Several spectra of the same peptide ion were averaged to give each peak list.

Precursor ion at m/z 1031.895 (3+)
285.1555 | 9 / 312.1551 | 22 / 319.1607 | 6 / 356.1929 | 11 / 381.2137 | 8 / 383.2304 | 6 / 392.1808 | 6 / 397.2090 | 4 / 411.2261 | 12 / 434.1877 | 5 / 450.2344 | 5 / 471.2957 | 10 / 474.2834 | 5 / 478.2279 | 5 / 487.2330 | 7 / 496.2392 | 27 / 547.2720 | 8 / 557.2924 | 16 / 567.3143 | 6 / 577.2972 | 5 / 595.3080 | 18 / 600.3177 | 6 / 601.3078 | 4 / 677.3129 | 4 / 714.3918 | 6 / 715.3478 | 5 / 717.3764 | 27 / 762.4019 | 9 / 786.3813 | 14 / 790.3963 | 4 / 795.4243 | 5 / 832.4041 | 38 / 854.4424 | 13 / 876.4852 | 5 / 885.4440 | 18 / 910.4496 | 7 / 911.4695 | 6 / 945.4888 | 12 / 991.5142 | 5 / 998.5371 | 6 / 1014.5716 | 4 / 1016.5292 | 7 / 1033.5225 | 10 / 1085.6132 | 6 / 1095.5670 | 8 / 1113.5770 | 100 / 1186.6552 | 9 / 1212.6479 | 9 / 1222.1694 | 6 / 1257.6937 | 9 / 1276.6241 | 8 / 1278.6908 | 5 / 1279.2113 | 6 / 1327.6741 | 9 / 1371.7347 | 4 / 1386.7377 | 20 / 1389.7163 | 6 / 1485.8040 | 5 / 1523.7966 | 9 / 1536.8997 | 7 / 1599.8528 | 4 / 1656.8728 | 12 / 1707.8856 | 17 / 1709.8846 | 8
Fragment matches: {"474.2834": "y3", "1014.5716": "y8", "1085.6132": "y9", "1186.6552": "y10", "1257.6937": "y11", "1386.7377": "y12", "1485.8040": "y13", "1599.8528": "y14", "1656.8728": "y15", "876.4852": "y16-H2O(2+)"}
Suggested sequence: KAN[+0.9840]N[+0.9840]NDLVRILALGNVEATAEQIAVWLR, doubtful, 30%; KAN[+0.9840]NN[+0.9840]DLVRILALGNVEATAEQIAVWLR, doubtful, 25%; KANN[+0.9840]N[+0.9840]DLVRILALGNVEATAEQIAVWLR, doubtful, 25%
From protein: Uncharacterized protein YehS (yehS, P33355) | Position in protein: 15-42 | Organism: Escherichia coli

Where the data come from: Organism of origin: Escherichia coli. Ions fragmented via HCD.